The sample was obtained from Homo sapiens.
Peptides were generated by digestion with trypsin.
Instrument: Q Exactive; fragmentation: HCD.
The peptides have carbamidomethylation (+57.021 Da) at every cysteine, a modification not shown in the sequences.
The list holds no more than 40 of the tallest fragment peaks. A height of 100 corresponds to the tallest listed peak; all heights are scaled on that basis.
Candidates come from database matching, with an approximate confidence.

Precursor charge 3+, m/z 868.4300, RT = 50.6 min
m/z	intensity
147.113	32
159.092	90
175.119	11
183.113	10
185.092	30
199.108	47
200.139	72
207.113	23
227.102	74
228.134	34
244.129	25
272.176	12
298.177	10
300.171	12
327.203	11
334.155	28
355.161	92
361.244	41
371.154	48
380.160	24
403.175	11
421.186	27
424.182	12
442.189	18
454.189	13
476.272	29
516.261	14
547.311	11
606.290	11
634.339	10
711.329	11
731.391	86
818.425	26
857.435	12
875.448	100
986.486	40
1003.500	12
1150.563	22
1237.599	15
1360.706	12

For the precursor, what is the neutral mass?
Neutral mass = 3 × (m/z − 1.00728) = 2602.268 Da.

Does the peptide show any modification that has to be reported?
Modifications to report: none.

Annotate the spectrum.
  147.11 y1
  159.09 imm(W)
  185.09 internal SP
  199.11 internal PE-CO
  227.10 internal PE
  272.18 internal WL-CO
  300.17 internal WL
  334.16 internal FW
  355.16 internal PEQ
  361.24 y3
  371.15 internal PSAD
  380.16 b3-H2O
  403.18 internal SFW-H2O
  421.19 internal SFW
  442.19 internal PEQS
  476.27 y4
  547.31 y5
  634.34 y6
  731.39 y7
  818.43 y8
  857.44 y9-H2O
  875.45 y9
  986.49 y10-NH3
  1003.50 y10
  1150.56 y11
  1237.60 y12

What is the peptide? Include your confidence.
#1 YSFWLTTIPEQSFQGSPSADTLK	99%

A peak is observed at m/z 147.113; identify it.
The annotation at m/z 147.113 is y1, which stands for the last residue (K), charge 1+.

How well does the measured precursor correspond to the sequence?
+3.5 ppm, based on a calculated m/z of 868.4270.